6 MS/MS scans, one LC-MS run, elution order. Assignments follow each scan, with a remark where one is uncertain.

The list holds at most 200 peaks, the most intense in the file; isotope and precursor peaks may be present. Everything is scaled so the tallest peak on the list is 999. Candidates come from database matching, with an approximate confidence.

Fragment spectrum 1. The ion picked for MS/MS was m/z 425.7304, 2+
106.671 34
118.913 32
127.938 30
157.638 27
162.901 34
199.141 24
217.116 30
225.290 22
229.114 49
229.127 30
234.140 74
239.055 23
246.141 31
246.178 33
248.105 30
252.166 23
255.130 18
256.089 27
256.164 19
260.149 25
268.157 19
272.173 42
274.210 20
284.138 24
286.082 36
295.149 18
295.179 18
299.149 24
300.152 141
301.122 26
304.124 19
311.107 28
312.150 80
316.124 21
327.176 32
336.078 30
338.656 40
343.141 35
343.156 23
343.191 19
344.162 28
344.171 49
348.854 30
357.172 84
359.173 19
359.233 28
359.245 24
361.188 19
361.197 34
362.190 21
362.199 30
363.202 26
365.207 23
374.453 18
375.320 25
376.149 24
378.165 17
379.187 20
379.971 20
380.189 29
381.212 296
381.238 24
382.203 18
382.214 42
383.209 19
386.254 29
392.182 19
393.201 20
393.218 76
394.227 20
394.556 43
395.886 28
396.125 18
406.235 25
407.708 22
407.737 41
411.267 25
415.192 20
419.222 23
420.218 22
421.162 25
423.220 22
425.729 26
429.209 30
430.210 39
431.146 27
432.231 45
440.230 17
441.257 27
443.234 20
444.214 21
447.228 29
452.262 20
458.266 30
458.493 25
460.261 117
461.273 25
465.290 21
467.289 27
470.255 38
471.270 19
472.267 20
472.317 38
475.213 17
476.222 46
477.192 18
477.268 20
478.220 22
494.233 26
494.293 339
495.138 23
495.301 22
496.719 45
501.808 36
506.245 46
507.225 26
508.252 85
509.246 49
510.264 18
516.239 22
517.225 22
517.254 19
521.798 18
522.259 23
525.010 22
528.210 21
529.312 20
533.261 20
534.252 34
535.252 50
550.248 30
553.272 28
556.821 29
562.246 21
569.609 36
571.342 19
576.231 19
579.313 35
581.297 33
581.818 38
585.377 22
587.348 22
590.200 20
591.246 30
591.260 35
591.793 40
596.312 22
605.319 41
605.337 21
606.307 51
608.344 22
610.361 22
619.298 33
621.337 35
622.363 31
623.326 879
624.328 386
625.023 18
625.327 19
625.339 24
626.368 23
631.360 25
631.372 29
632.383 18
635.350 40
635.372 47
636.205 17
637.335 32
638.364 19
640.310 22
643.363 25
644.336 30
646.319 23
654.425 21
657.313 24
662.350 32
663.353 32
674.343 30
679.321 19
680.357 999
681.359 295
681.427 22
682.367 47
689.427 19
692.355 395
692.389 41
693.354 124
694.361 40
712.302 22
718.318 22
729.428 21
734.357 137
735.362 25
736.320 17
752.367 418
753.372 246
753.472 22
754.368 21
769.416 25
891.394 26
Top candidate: not identified

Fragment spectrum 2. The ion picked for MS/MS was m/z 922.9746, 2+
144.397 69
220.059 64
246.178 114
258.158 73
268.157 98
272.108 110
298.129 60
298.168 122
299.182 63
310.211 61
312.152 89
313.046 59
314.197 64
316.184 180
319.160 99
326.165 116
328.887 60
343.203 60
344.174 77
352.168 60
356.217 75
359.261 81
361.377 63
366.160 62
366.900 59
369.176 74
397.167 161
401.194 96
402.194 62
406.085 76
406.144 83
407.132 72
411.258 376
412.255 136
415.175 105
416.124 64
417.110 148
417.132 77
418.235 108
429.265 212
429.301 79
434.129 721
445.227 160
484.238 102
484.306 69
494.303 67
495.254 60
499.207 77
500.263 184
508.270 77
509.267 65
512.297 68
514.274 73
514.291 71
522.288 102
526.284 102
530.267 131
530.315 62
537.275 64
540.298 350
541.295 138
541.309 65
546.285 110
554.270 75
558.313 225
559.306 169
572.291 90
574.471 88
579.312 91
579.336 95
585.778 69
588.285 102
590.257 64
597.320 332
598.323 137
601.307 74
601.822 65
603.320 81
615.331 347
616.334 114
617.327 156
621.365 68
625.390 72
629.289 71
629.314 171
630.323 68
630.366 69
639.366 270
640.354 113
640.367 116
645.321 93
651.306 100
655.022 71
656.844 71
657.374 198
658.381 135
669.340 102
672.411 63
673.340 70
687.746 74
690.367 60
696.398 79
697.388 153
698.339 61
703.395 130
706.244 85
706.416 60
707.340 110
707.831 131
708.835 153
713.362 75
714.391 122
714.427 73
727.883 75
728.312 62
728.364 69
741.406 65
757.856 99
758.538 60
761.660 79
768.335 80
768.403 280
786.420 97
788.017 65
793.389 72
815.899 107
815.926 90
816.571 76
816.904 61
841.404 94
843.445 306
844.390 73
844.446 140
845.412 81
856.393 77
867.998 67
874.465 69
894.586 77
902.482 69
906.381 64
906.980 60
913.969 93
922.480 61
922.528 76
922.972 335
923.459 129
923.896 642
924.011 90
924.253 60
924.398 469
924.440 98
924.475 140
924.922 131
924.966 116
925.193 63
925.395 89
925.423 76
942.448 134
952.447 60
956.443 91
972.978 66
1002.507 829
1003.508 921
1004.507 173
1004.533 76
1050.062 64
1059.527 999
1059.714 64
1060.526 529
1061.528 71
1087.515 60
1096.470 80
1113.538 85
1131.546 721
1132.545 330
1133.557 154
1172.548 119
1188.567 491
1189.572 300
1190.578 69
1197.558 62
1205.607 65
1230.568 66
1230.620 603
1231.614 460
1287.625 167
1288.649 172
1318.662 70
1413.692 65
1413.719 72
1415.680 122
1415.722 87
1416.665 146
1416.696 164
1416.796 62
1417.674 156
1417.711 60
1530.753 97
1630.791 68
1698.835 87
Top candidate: TITLEVEPSDTIE[+57.0215]NVK (confidence 35%); TITLEVEPSD[+57.0215]TIENVK (confidence 30%); TITLE[+57.0215]VEPSDTIENVK (confidence 5%)
Peaks accounted for, assuming the first:
246.178  y2
316.184  b3
411.258  b4-H2O
429.265  b4
530.267  y9++
530.315  a5
540.298  b5-H2O
546.285  y4
558.313  b5
585.778  y10-H2O++
639.366  b6-H2O
640.367  b6-H2O iso1
657.374  b6
658.381  b6 iso1
708.835  y12++
768.403  b7-H2O
786.420  b7
815.899  y14++
913.969  precursor-H2O++
922.972  precursor++
1059.527  y9
1060.526  y9 iso1
1061.528  y9 iso2
1188.567  y10
1189.572  y10 iso1
1190.578  y10 iso2
1287.625  y11
1416.696  y12
1630.791  y14
1698.835  b15

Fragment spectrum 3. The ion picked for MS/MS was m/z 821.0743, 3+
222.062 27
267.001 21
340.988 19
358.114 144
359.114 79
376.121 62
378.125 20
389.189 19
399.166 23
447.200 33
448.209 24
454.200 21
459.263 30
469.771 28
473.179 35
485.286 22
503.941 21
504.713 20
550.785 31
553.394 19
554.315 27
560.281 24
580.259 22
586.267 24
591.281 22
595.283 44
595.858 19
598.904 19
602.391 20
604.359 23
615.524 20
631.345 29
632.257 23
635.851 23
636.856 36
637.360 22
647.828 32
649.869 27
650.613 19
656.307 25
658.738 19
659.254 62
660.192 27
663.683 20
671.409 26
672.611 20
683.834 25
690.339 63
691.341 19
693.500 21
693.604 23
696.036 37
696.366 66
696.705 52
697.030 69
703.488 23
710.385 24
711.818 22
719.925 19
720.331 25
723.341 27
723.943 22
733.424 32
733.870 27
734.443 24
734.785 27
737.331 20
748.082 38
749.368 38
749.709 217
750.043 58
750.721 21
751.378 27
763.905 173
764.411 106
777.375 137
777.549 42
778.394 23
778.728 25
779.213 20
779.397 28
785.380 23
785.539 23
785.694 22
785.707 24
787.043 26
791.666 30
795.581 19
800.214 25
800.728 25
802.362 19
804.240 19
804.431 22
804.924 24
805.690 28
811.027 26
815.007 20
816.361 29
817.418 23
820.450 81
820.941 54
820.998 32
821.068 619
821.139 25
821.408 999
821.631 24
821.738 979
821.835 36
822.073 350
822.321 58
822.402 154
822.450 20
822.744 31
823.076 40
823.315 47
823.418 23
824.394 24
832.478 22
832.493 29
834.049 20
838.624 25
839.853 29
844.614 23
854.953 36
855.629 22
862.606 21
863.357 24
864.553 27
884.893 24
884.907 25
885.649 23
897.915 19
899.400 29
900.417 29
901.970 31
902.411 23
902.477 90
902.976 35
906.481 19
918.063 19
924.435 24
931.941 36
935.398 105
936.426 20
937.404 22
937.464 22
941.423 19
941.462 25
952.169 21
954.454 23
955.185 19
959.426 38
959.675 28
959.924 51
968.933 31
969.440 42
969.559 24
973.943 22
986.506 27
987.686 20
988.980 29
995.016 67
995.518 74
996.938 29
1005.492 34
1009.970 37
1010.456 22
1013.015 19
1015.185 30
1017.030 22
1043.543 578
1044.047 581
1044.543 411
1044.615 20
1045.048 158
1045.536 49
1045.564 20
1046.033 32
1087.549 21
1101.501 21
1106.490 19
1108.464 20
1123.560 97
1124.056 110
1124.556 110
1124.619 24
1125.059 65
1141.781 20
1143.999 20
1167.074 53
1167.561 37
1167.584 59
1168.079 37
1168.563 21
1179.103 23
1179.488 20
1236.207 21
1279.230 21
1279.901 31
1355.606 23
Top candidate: [+57.0215]-ASC[+57.0215]PWYLPWHHHVAAGFVLR (confidence 85%)
Peaks accounted for:
358.114  b3-H2O
359.114  b3-H2O iso1
376.121  b3
447.200  int. PWY
473.179  b4
485.286  y9++
560.281  int. PWYL
659.254  b5
733.424  y7
749.368  y18+++
763.905  y13++
764.411  y13++ iso1
821.068  precursor+++
821.408  precursor+++ iso1
821.738  precursor+++ iso2
822.073  precursor+++ iso3
832.493  y8
900.417  b14++
901.970  y15++
935.398  b7
969.559  y9
986.506  y16-NH3++
995.016  y16++
995.518  y16++ iso1
1043.543  y17++
1044.047  y17++ iso1
1044.543  y17++ iso2
1045.048  y17++ iso3
1123.560  y18++
1124.056  y18++ iso1
1124.556  y18++ iso2
1125.059  y18++ iso3
1167.074  y19++
1167.584  y19++ iso1
1168.079  y19++ iso2
1355.606  b10

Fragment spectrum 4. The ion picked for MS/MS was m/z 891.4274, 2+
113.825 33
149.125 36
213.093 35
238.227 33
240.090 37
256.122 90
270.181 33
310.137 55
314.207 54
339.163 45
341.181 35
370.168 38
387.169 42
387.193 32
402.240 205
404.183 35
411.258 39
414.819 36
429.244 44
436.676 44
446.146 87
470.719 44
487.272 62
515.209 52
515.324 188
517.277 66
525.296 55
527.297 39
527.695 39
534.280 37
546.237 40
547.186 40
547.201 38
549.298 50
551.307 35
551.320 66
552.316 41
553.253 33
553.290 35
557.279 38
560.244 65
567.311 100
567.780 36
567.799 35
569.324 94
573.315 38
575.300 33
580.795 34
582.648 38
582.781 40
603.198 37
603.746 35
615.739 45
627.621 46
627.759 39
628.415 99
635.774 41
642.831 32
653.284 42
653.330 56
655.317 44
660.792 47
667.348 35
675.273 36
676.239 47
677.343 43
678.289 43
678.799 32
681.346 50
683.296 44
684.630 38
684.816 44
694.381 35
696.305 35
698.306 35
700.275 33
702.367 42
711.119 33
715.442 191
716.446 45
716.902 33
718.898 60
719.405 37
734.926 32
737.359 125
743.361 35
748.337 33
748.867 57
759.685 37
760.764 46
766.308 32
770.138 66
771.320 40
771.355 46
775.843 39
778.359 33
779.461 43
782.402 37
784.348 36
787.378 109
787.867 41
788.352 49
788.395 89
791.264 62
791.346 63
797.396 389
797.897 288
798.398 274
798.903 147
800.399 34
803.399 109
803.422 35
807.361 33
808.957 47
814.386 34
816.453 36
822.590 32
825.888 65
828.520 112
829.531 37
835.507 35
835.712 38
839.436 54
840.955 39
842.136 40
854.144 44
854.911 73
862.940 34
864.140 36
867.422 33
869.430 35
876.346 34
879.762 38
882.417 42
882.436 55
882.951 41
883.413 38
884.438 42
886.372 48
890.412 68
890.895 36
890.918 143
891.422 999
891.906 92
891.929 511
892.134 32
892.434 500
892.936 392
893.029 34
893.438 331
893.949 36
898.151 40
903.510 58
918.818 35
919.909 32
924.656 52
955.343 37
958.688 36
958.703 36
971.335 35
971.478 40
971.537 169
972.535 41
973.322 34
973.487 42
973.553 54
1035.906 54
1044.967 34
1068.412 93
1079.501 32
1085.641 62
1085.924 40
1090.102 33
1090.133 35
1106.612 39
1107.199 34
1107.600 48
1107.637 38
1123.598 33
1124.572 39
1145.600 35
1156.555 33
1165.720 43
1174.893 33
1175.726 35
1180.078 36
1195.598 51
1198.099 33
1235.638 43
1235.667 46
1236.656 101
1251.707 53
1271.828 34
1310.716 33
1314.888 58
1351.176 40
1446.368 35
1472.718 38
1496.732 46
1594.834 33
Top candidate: [+57.0215]-MPC[+57.0215]TEDYLSLILNR (confidence 90%)
Peaks accounted for:
314.207  int. LSL
402.240  y3
446.146  b3
515.324  y4
547.201  b4
628.415  y5
676.239  b5
715.442  y6
716.446  y6 iso1
748.867  y12++
788.395  y13-H2O++
791.264  b6
797.396  y13++
797.897  y13++ iso1
798.398  y13++ iso2
798.903  y13++ iso3
828.520  y7
829.531  y7 iso1
882.417  precursor-H2O++
891.422  precursor++
891.929  precursor++ iso1
892.434  precursor++ iso2
892.936  precursor++ iso3
1106.612  y9
1235.667  y10
1496.732  y12

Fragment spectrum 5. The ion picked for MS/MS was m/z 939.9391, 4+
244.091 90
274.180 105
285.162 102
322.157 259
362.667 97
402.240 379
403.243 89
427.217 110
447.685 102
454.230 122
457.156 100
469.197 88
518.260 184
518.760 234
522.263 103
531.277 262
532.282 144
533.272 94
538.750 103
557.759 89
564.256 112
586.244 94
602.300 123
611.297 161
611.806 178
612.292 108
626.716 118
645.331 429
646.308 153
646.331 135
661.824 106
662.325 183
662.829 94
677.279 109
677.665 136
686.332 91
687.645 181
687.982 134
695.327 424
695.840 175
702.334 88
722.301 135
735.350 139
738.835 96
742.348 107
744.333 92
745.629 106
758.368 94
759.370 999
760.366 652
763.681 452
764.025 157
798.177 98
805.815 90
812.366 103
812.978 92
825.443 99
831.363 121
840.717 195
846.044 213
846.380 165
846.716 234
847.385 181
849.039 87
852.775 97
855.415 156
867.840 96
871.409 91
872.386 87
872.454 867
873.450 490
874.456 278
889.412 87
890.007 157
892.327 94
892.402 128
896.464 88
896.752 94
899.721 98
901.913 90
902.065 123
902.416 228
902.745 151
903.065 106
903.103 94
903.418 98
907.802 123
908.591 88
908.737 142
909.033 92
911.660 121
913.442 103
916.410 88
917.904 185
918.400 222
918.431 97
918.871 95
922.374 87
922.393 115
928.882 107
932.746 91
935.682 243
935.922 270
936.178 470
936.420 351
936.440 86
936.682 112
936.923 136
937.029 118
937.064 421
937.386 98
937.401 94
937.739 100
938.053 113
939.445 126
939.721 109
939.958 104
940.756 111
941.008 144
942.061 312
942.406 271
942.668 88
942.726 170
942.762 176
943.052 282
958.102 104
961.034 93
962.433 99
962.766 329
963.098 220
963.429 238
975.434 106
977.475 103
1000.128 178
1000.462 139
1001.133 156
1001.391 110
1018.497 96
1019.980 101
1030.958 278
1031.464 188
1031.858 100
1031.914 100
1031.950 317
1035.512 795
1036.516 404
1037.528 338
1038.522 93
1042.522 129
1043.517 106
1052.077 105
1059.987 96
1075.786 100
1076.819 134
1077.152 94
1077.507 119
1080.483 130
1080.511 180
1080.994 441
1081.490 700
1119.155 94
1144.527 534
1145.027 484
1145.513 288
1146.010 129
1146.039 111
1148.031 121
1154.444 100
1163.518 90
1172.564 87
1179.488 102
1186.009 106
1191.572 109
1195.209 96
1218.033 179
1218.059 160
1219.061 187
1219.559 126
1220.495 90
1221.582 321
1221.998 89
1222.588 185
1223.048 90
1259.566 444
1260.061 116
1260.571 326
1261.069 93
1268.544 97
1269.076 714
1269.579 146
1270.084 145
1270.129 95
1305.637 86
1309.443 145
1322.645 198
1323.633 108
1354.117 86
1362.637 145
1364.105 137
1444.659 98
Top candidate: QTGPILGNMWAIDNVYIGPSC[+57.0215]LKFC[+57.0215]SGRGQC[+57.0215]TR (confidence 20%); FTVDTISAGQGDVMVFVEDPEGNKEEAQVTPDSDK picked at isotope +2 (confidence 15%)
Peaks accounted for, assuming the first:
564.256  y4
735.350  y12++
759.370  y6-H2O
935.682  precursor-NH3++++
935.922  y16++
936.420  y16++ iso1
936.923  y16++ iso2
939.958  precursor++++
1080.511  b10-H2O

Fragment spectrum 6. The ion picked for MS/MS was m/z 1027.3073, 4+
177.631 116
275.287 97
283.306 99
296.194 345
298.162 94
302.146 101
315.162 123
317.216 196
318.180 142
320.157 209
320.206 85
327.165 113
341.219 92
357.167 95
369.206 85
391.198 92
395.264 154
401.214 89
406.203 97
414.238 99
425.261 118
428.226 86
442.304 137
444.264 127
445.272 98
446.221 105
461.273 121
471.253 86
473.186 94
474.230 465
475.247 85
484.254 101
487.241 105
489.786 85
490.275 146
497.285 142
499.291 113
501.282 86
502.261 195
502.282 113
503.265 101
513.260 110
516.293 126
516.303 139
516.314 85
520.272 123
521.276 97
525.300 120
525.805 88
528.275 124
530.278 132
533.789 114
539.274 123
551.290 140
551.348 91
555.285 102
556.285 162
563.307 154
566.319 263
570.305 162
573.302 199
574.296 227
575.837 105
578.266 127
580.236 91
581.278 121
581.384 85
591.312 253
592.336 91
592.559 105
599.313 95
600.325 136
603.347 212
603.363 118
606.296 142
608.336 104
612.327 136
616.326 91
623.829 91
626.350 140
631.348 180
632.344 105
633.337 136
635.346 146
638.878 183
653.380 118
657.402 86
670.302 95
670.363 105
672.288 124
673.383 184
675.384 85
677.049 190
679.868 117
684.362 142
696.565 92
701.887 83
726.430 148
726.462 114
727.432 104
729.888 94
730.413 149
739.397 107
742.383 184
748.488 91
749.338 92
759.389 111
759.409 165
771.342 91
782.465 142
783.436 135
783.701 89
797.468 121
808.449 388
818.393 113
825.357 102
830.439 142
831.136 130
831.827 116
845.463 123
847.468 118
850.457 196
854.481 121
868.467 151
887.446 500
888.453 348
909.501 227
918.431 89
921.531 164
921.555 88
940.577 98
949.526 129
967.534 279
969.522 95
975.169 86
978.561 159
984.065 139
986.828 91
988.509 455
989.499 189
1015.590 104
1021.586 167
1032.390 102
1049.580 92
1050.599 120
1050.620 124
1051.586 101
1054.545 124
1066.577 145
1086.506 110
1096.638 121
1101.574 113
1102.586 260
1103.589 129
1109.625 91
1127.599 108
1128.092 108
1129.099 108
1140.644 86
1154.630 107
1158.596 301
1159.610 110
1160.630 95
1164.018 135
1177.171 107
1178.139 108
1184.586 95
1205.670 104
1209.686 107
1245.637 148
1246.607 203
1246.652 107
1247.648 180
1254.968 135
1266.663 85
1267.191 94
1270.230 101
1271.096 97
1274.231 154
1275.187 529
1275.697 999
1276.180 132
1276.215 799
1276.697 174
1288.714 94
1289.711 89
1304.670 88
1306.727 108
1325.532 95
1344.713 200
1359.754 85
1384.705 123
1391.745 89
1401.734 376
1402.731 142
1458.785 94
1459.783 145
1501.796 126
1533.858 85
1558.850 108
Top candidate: VIAGQPLDIN[+0.9840]MAGEPKPYRPKPGNKRPLSALYRLESK picked at isotope +1 (confidence 15%); VIAGQPLDINMAGEPKPYRPKPGN[+0.9840]KRPLSALYRLESK picked at isotope +1 (confidence 10%); VIAGQPLDINMAGEPKPYRPKPGNKRPLSALYRLESK picked at isotope +2 (confidence 10%)
Peaks accounted for, assuming the first:
341.219  b4
490.275  y8++
533.789  y9++
566.319  b6
1066.577  y9
1096.638  y19-H2O++
1158.596  b32+++
1178.139  y20-H2O++

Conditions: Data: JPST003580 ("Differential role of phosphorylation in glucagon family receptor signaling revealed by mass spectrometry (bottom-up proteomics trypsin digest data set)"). The specimen is from Homo sapiens. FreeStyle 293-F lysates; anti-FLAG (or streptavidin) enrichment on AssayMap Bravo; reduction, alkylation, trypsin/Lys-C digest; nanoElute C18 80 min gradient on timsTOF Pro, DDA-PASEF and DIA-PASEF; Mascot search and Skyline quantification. Sample conditions: strain: FreeStyle 293-F; material: cells; treatment: vehicle (DMSO); time: 10 min. Digestion protease: trypsin.